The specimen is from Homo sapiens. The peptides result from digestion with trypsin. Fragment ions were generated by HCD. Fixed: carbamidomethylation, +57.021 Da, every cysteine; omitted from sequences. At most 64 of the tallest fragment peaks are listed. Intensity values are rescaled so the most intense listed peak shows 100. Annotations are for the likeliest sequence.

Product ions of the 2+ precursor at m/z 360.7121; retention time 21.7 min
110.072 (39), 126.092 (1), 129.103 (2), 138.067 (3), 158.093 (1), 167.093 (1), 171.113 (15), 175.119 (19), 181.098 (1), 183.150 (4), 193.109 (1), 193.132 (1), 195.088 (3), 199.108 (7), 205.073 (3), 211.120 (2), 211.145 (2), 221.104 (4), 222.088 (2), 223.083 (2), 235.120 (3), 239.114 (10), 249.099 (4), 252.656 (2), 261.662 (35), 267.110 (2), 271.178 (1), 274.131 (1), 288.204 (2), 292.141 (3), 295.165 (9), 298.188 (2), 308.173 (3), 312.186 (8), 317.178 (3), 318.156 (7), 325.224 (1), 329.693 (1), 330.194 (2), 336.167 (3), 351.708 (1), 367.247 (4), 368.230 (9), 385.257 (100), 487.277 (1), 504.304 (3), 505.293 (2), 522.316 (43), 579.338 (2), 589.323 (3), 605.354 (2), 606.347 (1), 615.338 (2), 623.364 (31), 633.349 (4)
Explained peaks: 110.072: immonium H, 158.093: y1-NH3, 171.113: a2, 175.119: y1, 181.098: b2-H2O, 183.150: PI-CO internal, 199.108: b2, 211.120: TH-CO internal, 211.145: PI internal, 221.104: TH-H2O internal, 235.120: HP internal, 239.114: TH internal, 261.662: y4++, 271.178: y2-NH3, 288.204: y2, 308.173: a3, 312.186: y5++, 318.156: b3-H2O, 336.167: b3, 351.708: p-H2O++, 367.247: y3-H2O, 368.230: y3-NH3, 385.257: y3, 504.304: y4-H2O, 505.293: y4-NH3, 522.316: y4, 605.354: y5-H2O, 623.364: y5
Possible peptides: {"PTHPIR": "95%"}
Mods: none | Formula: C32H53N11O8 | Theoretical neutral mass: 719.4079 Da | Matched intensity: 85% | Residues whose order the peaks leave open: none